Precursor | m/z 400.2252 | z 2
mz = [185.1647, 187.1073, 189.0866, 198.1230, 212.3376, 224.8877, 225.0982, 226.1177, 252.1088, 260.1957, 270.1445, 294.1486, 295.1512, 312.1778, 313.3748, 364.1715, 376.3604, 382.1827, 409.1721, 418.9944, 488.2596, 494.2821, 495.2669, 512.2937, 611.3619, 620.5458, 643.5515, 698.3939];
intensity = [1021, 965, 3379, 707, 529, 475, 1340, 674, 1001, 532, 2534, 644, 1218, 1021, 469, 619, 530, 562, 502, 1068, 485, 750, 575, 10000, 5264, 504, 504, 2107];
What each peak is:
312.1778  y2
512.2937  y4
611.3619  y5
698.3939  y6
189.0866  b2
295.1512  y2-17
382.1827  y3-17
494.2821  y4-18
495.2669  y4-17
270.1445  b3-18
187.1073  int SV
225.0982  int SH
ID: TSVISHR 98%
Mods: none | Elemental formula: C33H58N12O11 | Theoretical neutral mass: 798.4348 Da | Intensity explained: 74% | Bonds covered: 4 of 6 | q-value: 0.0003 | Protein's organism: Chlorobaculum tepidum | Cleavage: one end was not made by the enzyme

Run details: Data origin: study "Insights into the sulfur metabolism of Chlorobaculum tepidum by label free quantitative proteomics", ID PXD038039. The sample was sourced from Chlorobaculum tepidum TLS. The sample: material: whole cell lysate; time: 40 hours post incubation. Digestion of the proteins employed trypsin. Precursors were fragmented using HCD.